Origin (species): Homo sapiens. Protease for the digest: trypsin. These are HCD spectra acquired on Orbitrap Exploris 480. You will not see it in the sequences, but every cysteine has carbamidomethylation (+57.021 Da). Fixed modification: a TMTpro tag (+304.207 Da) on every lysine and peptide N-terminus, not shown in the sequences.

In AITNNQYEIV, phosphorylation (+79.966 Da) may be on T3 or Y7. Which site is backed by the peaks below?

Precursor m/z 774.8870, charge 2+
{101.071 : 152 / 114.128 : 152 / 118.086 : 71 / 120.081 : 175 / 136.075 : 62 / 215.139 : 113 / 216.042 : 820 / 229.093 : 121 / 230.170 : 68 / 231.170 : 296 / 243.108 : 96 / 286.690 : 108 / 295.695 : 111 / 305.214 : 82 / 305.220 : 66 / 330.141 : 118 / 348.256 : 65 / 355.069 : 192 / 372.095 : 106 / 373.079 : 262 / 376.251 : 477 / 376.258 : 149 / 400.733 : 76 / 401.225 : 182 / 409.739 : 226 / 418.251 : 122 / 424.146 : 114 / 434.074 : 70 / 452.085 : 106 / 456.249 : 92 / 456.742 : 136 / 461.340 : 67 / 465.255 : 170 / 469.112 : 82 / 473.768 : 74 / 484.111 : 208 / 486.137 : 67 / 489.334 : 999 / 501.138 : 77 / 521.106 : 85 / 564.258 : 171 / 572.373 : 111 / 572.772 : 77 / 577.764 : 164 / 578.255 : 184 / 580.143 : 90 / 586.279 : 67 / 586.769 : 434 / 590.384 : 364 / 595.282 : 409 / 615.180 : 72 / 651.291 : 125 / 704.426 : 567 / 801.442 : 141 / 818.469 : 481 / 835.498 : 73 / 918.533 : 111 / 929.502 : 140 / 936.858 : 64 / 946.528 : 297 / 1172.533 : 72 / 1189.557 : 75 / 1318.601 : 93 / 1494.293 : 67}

On the basis of b3 at 590.384, b4 at 704.426 and b5 at 818.469, the site that fits is Y7, not T3. The site is Y7: AITNNQY(ph)EIV.

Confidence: 0.99
Identified fragments: 101.07 imm. Q, 118.09 y1, 136.08 imm. Y, 216.04 imm. Y(ph), 231.17 y2, 305.21 tag ion, 330.14 TNN internal, 348.26 a1, 376.25 b1, 461.34 a2, 486.14 NQY(ph) internal, 489.33 b2, 501.14 QY(ph)E internal, 572.37 b3-H2O, 590.38 b3, 615.18 NQY(ph)E internal, 704.43 b4, 801.44 b5-NH3, 818.47 b5, 918.53 a6, 929.50 b6-NH3, 946.53 b6, 1172.53 b7-NH3, 1189.56 b7, 1318.60 b8